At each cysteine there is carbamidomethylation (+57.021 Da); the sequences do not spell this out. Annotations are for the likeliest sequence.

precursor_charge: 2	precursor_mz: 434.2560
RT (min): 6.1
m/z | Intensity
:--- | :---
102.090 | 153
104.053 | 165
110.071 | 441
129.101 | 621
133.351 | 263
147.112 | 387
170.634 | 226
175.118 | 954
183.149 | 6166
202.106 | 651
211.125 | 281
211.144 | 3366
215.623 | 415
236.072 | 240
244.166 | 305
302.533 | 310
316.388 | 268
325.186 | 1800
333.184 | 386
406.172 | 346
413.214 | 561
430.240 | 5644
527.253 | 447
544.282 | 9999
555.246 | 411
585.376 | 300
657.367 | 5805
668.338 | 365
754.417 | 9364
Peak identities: 175.118 (y(1) +R); 333.184 (y(3) +AS); 430.240 (y(4) +P); 215.623 (y(4)²⁺); 544.282 (y(5) +N); 657.367 (y(6) +I); 754.417 (y(7) +P); 211.144 (b(2) +IP); 413.214 (y(4)-NH3); 527.253 (y(5)-NH3); 183.149 (a(2)); 325.186 (int. PIN)
Likeliest peptide: IPINPASR
Confidence: 99%
Other contenders: none close
Mods: none; Formula: C38H66N12O11; Precursor mass error: +0.1 ppm; Share of listed intensity explained: 89%; Residues the ladder does not order: A6-S7

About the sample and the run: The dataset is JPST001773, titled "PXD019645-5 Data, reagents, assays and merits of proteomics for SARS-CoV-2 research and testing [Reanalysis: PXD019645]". Digestion: trypsin. The experiment used Orbitrap Fusion Lumos as its mass spectrometer.